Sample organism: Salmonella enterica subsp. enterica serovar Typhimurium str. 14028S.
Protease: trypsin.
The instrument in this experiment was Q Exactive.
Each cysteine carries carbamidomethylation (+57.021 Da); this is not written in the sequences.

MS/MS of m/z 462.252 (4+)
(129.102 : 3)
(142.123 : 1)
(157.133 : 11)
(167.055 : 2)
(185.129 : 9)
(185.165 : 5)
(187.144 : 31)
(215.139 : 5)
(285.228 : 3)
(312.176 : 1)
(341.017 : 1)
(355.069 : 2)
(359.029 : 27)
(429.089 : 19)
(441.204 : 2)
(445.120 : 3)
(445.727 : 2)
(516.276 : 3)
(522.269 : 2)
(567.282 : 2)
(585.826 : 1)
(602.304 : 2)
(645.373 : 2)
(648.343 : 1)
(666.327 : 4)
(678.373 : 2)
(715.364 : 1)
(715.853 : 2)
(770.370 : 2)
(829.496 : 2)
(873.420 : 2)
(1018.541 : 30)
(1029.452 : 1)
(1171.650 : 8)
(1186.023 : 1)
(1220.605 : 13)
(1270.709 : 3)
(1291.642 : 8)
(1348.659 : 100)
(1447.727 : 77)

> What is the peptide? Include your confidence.
TIALVGASDKPDRPSYR
Confidence in the match: 99%

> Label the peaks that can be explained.
y4 522.269 | y5 678.373 | y7²⁺ 445.727 | y8 1018.541 | y9²⁺ 567.282 | y10 1220.605 | y11 1291.642 | y12 1348.659 | y13 1447.727 | b2 215.139 | y7-NH3 873.420 | y12-NH3²⁺ 666.327 | y13-H2O²⁺ 715.364 | y13-NH3²⁺ 715.853 | a2 187.144 | internal IA-CO 157.133 | internal IA 185.129

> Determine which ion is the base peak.
It is y12 at m/z 1348.659: the last 12 residues (GASDKPDRPSYR), charge 1+.

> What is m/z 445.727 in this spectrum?
m/z 445.727 is identified as y7²⁺, representing the last 7 residues (PDRPSYR), charge 2+.

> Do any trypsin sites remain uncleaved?
Count: 0.

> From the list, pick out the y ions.
y4, y5, y7, y8, y9, y10, y11, y12 and y13.